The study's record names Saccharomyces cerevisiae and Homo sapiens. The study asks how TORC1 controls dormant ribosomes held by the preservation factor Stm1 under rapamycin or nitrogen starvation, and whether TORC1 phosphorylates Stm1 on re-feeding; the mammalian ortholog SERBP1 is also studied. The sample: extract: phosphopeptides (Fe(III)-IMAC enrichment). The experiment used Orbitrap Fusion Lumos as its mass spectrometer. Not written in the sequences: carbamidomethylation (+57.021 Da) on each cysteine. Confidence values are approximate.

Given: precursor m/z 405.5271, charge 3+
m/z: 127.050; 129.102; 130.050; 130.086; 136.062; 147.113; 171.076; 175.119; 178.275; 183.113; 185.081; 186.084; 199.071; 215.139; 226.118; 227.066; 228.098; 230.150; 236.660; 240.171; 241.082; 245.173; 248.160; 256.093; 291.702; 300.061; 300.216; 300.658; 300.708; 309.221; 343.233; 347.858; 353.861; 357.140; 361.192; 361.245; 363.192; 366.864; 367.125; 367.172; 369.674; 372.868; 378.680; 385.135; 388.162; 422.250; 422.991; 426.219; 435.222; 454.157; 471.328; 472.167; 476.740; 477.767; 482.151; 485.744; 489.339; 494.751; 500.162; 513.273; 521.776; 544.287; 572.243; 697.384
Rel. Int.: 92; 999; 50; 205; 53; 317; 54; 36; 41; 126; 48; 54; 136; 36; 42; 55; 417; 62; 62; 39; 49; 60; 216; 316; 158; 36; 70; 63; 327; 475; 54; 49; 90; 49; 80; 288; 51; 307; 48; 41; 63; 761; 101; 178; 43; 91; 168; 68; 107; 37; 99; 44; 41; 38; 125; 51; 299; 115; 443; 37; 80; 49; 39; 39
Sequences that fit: {"GS[Phospho]EEDKKLTK": 0.99}
Mods: phosphorylation on S2
Calculated mass: 1213.5591 Da
Mass error: +0.3 ppm
Matched intensity: 64%
Neutral mass: 1213.559 Da
Identified fragments:
y(1): 147.11
y(2): 248.16
y(3): 361.25
y(4): 489.34
y(4)²⁺: 245.17
y(5)²⁺: 309.22
y(1)-H2O: 129.10
y(1)-NH3: 130.09
y(2)-H2O: 230.15
y(3)-H2O: 343.23
y(4)-H2O: 471.33
y(4)-NH3²⁺: 236.66
y(5)-H2O²⁺: 300.22
y(5)-NH3²⁺: 300.71
y(7)-H2O²⁺: 422.25
b(2)-H3PO4: 127.05
b(3)-H3PO4: 256.09
b(4)-H3PO4: 385.14
b(5)-H3PO4: 500.16
b(7)-H3PO4²⁺: 378.68
b(8)-H3PO4²⁺: 435.22
b(9)-H3PO4²⁺: 485.74
precursor-H3PO4³⁺: 372.87
int LT: 215.14